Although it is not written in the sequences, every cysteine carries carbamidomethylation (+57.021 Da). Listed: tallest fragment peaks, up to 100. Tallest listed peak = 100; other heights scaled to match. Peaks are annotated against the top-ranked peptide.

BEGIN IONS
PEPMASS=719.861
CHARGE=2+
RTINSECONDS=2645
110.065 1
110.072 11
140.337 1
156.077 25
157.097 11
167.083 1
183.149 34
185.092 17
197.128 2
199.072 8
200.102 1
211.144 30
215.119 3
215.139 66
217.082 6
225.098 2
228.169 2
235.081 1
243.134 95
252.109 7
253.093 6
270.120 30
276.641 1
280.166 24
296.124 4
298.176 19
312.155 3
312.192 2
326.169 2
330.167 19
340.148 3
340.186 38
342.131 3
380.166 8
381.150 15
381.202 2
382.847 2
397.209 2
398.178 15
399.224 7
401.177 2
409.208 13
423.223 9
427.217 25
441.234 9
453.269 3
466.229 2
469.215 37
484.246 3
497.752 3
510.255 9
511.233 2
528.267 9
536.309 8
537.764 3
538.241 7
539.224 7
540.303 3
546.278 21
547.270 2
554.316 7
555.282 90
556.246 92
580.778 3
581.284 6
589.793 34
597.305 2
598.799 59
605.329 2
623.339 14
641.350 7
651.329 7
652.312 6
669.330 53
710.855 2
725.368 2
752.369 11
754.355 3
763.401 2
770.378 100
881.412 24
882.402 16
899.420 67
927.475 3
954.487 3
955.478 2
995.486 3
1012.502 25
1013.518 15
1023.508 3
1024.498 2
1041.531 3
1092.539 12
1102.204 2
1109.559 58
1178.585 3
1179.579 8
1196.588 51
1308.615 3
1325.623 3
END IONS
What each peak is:
110.072	Imm-H
156.077	y1+
157.097	internal SP-CO
167.083	internal SP-H2O
183.149	internal PL-CO
185.092	internal SP
199.072	internal ES-H2O
200.102	internal AQ
211.144	internal PL
215.139	a2+
217.082	internal ES
243.134	b2+
252.109	y2-H2O+
253.093	y2-NH3+
270.120	y2+
280.166	internal SPL-H2O
298.176	internal SPL
312.155	b3-H2O+
330.167	b3+
340.186	internal PLE
380.166	y3-H2O+
381.150	y3-NH3+
398.178	y3+
399.224	a4+
401.177	internal SAQN
409.208	b4-H2O+
427.217	b4+
441.234	internal PLET
469.215	y4+
497.752	y9-H2O++
538.241	y5-H2O+
539.224	y5-NH3+
540.303	b5+
546.278	y10-H2O++
554.316	internal PLETL
555.282	y10++
556.246	y5+
589.793	y11-H2O++
598.799	y11++
641.350	internal PLETLS
651.329	b6-H2O+
669.330	y6+
710.855	parent-H2O++
881.412	y8-H2O+
882.402	y8-NH3+
899.420	y8+
995.486	y9-NH3+
1012.502	y9+
1092.539	y10-NH3+
1109.559	y10+
1178.585	y11-H2O+
1196.588	y11+
1308.615	y12-NH3+
1325.623	y12+
Putative peptide: IESPLETLSAQNH
Estimated confidence: high, 99%
Alternative assignments: none found
PTMs: none
Molecular formula: C61H99N17O23
Matched intensity: 82%
Cleavages seen: 11 of 12
Source protein: Phospholipid phosphatase-related protein type 1 (PLPPR1, Q8TBJ4)
Taxon: Homo sapiens

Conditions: Origin (species): Homo sapiens. Frag. method: HCD.